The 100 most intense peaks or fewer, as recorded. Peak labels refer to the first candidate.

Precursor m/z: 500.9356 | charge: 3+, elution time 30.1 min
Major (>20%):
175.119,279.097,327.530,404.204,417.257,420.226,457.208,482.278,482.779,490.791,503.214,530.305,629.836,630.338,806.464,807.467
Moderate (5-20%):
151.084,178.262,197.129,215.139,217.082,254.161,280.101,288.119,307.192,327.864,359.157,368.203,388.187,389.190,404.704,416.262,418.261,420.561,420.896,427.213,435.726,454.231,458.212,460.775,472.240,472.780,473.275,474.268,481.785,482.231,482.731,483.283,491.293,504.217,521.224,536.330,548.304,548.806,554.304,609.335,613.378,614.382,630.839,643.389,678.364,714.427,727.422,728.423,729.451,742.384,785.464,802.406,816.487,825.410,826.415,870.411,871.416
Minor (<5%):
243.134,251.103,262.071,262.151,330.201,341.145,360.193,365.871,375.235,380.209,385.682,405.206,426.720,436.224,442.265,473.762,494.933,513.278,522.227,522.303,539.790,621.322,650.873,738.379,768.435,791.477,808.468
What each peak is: 175.119 is y1 +R | 417.257 is y3 +NK | 613.378 is y5 +PV | 307.192 is y5²⁺ | 727.422 is y6 +N | 442.265 is y7²⁺ +R | 490.791 is y8²⁺ +P | 548.304 is y9²⁺ +D | 365.871 is y9³⁺ | 629.836 is y10²⁺ +Y | 420.226 is y10³⁺ | 243.134 is b2 +EI | 521.224 is b4 +YD | 482.278 is y8-NH3²⁺ | 539.790 is y9-NH3²⁺ | 621.322 is y10-NH3²⁺ | 388.187 is b3-H2O | 503.214 is b4-H2O | 870.411 is b7-H2O | 215.139 is a2 | 494.933 is prec-H2O³⁺ | 197.129 is int(PV) | 251.103 is int(YD-CO) | 254.161 is int(PR) | 279.097 is int(YD) | 368.203 is int(PRN) | 678.364 is int(PRNPVN) | 280.101 is int(YD) isotope | 389.190 is b3-H2O isotope | 418.261 is y3 isotope | 420.561 is y10³⁺ isotope | 420.896 is y10³⁺ 2nd isotope | 482.779 is y8-NH3²⁺ isotope | 483.283 is y8-NH3²⁺ 2nd isotope | 491.293 is y8²⁺ isotope | 504.217 is b4-H2O isotope | 522.227 is b4 isotope | 548.806 is y9²⁺ isotope | 614.382 is y5 isotope | 630.338 is y10²⁺ isotope | 630.839 is y10²⁺ 2nd isotope | 728.423 is y6 isotope | 871.416 is b7-H2O isotope
Best candidate: EIYDPRNPVNKR
Confidence: confident
Monoisotopic mass: 1499.7845 Da
Share of listed intensity explained: 56%
Cleavages seen: 8 of 11
Source protein: Spliceosome-associated protein CWC27 homolog (CWC27, Q6UX04)
Residues: 445-456
Species: Homo sapiens
Neutral mass: 1499.785 Da
Order taken from the database: E1-I2, P8-V9, N10-K11

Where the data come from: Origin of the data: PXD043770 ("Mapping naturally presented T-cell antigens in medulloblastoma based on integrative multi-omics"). The sample originates from Homo sapiens. Prep note: protease digestion skipped. Mass spectrometer Orbitrap Fusion Lumos, fragmentation CID.